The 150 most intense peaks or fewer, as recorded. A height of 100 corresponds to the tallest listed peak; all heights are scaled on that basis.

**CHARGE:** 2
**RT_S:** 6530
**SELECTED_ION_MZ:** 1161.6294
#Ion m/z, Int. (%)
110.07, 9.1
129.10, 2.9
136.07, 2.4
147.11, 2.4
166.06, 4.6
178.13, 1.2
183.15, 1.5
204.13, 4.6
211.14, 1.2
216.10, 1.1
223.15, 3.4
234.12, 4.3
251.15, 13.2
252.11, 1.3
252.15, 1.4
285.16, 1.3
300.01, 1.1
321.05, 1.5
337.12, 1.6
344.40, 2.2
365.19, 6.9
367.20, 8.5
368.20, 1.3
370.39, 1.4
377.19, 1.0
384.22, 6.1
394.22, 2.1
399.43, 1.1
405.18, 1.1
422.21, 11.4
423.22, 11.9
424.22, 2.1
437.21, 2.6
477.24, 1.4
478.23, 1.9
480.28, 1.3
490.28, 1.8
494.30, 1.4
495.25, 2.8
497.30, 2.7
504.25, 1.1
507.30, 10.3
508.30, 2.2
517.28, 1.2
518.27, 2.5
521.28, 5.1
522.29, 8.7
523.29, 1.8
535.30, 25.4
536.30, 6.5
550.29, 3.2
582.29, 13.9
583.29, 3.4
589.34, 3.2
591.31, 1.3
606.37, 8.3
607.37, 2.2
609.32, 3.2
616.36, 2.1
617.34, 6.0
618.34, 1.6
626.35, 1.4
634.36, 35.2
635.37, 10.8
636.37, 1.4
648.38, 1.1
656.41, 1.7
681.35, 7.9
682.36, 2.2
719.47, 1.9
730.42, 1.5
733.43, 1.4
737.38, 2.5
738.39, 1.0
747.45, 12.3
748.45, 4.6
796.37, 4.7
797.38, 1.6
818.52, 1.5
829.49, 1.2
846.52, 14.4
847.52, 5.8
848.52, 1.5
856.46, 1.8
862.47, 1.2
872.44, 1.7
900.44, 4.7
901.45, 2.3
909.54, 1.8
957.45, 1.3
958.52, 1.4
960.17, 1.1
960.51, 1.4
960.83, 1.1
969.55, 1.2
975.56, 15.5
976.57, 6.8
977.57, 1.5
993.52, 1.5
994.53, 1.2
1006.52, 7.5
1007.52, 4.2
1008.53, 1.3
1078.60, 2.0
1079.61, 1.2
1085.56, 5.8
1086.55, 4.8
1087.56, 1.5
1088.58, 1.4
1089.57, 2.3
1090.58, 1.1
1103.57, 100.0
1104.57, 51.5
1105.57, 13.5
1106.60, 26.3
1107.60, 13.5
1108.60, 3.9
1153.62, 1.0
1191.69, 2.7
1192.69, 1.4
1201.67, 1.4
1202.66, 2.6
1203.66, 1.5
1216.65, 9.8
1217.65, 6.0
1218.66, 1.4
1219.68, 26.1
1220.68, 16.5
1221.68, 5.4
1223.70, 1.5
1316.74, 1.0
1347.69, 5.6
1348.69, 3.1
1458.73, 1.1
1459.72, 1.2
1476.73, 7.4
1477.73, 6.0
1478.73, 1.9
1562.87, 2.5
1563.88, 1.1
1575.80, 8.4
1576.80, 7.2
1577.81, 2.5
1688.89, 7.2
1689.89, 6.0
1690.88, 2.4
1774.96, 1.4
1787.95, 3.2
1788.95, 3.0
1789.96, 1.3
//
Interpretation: LHNGLVIVEMLPPIDVSQYGK
Certainty: confident
Calculated monoisotopic mass: 2321.2453 Da | Intensity explained: 89% | From protein: 1-acyl-sn-glycerol-3-phosphate acyltransferase (plsC, P26647) | Location: 191-211 | Neutral mass: 2321.244 Da
Labelled peaks: 110.07: H immonium | 129.10: y1-H2O | 136.07: Y immonium | 147.11: y1 | 183.15: int. LP-CO | 204.13: y2 | 211.14: int. LP | 216.10: int. SQ | 223.15: a2 | 251.15: b2 | 252.11: int. HN | 252.15: b2 M+1 | 285.16: int. NGL | 365.19: b3 | 367.20: y3 | 368.20: y3 M+1 | 384.22: int. NGLV | 394.22: a4 | 405.18: b4-NH3 | 422.21: b4 | 423.22: int. PPID | 424.22: int. PPID M+1 | 477.24: y4-H2O | 478.23: y4-NH3 | 495.25: y4 | 507.30: a5 | 508.30: a5 M+1 | 517.28: b5-H2O | 518.27: b5-NH3 | 522.29: int. PPIDV | 523.29: int. PPIDV M+1 | 535.30: b5 | 536.30: b5 M+1 | 582.29: y5 | 583.29: y5 M+1 | 606.37: a6 | 607.37: a6 M+1 | 609.32: int. PPIDVS | 616.36: b6-H2O | 617.34: b6-NH3 | 618.34: b6-NH3 M+1 | 634.36: b6 | 635.37: b6 M+1 | 636.37: b6 M+2 | 681.35: y6 | 682.36: y6 M+1 | 730.42: b7-NH3 | 747.45: b7 | 748.45: b7 M+1 | 796.37: y7 | 797.38: y7 M+1 | 818.52: a8 | 829.49: b8-NH3 | 846.52: b8 | 847.52: b8 M+1 | 848.52: b8 M+2 | 862.47: b16-NH3++ | 975.56: b9 | 976.57: b9 M+1 | 977.57: b9 M+2 | 1006.52: y9 | 1007.52: y9 M+1 | 1008.53: y9 M+2 | 1078.60: a10 | 1079.61: a10 M+1 | 1085.56: y10-H2O | 1086.55: y10-H2O M+1 | 1087.56: y10-H2O M+2 | 1088.58: b20++ | 1089.57: b10-NH3 | 1090.58: b10-NH3 M+1 | 1103.57: y10 | 1104.57: y10 M+1 | 1105.57: y10 M+2 | 1106.60: b10 | 1107.60: b10 M+1 | 1108.60: b10 M+2 | 1191.69: a11 | 1192.69: a11 M+1 | 1201.67: b11-H2O | 1202.66: b11-NH3 | 1203.66: b11-NH3 M+1 | 1216.65: y11 | 1217.65: y11 M+1 | 1218.66: y11 M+2 | 1219.68: b11 | 1220.68: b11 M+1 | 1221.68: b11 M+2 | 1316.74: b12 | 1347.69: y12 | 1348.69: y12 M+1 | 1458.73: y13-H2O | 1476.73: y13 | 1477.73: y13 M+1 | 1478.73: y13 M+2 | 1575.80: y14 | 1576.80: y14 M+1 | 1577.81: y14 M+2 | 1688.89: y15 | 1689.89: y15 M+1 | 1690.88: y15 M+2 | 1787.95: y16 | 1788.95: y16 M+1 | 1789.96: y16 M+2

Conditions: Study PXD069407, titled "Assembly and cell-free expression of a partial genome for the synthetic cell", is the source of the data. Proteolytic enzyme: trypsin. Tandem mass spectra were obtained on Q Exactive.